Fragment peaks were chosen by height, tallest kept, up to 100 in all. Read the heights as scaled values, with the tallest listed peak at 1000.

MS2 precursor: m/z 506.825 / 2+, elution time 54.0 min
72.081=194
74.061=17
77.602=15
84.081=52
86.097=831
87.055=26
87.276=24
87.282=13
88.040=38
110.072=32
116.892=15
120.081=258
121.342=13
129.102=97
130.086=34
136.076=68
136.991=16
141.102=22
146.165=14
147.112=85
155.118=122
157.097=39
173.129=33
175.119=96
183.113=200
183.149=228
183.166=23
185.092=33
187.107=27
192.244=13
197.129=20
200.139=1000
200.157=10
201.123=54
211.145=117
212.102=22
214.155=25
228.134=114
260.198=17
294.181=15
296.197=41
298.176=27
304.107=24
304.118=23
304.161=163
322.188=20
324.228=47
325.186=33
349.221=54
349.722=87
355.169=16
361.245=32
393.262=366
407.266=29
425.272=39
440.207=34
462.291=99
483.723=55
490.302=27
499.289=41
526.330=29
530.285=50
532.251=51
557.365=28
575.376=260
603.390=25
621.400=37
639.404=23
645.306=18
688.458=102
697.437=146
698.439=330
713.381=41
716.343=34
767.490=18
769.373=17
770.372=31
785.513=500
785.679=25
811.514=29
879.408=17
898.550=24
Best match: NLPILTTLK
Assignment confidence: confident
Not ruled out: none in contention
Formula: C47H85N11O13; Monoisotopic mass: 1011.6328 Da; Matched intensity: 57%; Bond coverage: 7 of 8; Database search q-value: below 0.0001
Peak annotations: 200.14 a2; 86.10 immonium L/I; 785.51 y7; 393.26 y7++; 575.38 y5; 183.15 internal-LP-CO; 211.15 internal-LP; 228.13 b2; 688.46 y6; 462.29 y4; 129.10 y1-H2O; 147.11 y1; 84.08 immonium K-NH3; 324.23 internal-LPI; 130.09 y1-NH3; 325.19 b3; 361.25 y3; 557.37 y5-H2O; 87.06 a1; 639.40 internal-PILTTL; 260.20 y2; 74.06 immonium T

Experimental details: Sample species: Maribacter sp. MAR_2009_72. Sample details: strain: MAR_2009_72 (DSM 29384); material: cells; medium: HaHa_100V with 0.3 g/L casamino acids; treatment: galactose; dose: 2 g/L; time: harvest at OD600 0.25. Digest: trypsin. These are HCD spectra acquired on Q Exactive HF.